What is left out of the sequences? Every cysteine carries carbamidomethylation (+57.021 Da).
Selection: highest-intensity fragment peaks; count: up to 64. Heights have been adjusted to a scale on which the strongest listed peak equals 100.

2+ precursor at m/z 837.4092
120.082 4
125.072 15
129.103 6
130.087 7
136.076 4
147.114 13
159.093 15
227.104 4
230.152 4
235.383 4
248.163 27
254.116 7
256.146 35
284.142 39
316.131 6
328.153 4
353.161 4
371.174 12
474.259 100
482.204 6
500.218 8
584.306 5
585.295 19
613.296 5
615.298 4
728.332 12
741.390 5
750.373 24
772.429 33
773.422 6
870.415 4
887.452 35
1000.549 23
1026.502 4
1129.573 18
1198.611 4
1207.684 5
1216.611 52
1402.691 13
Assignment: SSPWSELDGLQPETK (prob. 0.99)
Mods: none; Chemical formula: C73H112N18O27; Precursor mass error: +5.6 ppm; Share of listed intensity explained: 89%; Bonds covered: 10 of 14; Precursor neutral mass: 1672.804 Da; Residues the ladder does not order: G9-Q11, P12-E13
Marked peaks:
- 129.103: y1-H2O
- 130.087: y1-NH3
- 147.114: y1
- 159.093: imm. W
- 227.104: int. PE
- 230.152: y2-H2O
- 248.163: y2
- 254.116: b3-H2O
- 256.146: int. PW-CO
- 284.142: int. PW
- 328.153: int. PET
- 353.161: int. SPW-H2O
- 371.174: int. SPW
- 474.259: y4
- 500.218: int. PWSE
- 584.306: y5-H2O
- 585.295: y5-NH3
- 728.332: int. PWSELD
- 750.373: y13^2
- 772.429: y7
- 870.415: y8-NH3
- 887.452: y8
- 1000.549: y9
- 1129.573: y10
- 1198.611: y11-H2O
- 1216.611: y11
- 1402.691: y12

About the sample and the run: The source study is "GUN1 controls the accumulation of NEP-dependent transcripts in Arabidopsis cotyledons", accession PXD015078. The sample was taken from Arabidopsis thaliana. Experimental condition: strain: Col-0; genotype: wild type; material: seedlings (cotyledons); treatment: lincomycin; time: 6 days after sowing; extract: soluble protein fraction. The peptides come from proteins digested with trypsin. Data were collected on Q Exactive.